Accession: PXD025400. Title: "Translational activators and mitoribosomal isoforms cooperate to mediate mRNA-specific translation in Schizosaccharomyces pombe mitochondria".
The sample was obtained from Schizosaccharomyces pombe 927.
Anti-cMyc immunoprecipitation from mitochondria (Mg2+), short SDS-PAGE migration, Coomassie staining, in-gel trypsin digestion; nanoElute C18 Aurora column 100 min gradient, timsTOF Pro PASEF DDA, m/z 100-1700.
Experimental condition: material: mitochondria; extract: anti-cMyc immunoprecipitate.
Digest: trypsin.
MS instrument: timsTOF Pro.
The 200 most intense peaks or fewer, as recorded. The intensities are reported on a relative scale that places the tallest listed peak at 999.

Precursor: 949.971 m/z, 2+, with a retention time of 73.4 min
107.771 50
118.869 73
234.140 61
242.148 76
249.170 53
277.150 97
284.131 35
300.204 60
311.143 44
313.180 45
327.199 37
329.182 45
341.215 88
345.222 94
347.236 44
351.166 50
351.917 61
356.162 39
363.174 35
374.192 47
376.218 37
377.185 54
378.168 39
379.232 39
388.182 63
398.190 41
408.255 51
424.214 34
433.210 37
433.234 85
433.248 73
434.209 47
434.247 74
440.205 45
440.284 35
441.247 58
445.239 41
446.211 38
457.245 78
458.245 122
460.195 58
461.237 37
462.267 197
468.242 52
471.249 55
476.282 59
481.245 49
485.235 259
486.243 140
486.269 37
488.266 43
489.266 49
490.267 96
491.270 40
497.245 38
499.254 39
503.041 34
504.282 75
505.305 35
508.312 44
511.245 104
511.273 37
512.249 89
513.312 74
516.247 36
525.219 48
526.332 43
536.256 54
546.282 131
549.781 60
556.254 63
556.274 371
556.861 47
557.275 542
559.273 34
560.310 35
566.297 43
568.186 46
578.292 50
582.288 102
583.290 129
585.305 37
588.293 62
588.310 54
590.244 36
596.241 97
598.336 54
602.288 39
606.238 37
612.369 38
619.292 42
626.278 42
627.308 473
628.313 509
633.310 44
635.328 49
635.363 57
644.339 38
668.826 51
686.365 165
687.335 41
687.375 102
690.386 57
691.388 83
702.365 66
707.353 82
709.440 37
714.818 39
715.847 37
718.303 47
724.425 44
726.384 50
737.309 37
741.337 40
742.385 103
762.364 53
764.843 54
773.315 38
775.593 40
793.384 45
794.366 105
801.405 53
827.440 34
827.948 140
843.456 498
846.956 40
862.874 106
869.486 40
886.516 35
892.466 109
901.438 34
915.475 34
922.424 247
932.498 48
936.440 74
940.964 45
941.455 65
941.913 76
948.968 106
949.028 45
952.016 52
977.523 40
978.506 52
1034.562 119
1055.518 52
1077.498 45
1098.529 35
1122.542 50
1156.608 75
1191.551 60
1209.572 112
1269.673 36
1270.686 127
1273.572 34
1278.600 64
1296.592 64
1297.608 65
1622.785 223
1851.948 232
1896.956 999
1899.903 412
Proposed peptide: IYVGGLSSSIESSDLESR, very likely
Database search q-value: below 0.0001 | From protein: Uncharacterized RNA-binding protein P16F5.06 (SPBP16F5.06, Q9HFE6) | Observed mass: 1897.927 Da
Assignments:
mz,ion
922.424,y(8)
1622.785,y(16)
1209.572,y(11)
277.150,b(2)
490.267,b(5)
504.282,y(4)
433.248,b(4)
941.455,p-NH3++
1278.600,y(12)-H2O
1296.592,y(12)
1191.551,y(11)-H2O
690.386,b(7)
762.364,y(15)++
1122.542,y(10)
793.384,y(7)
940.964,p-H2O++
977.523,b(10)
491.270,b(5) 13C
602.288,y(5)-NH3
376.218,b(3)
486.269,y(4)-H2O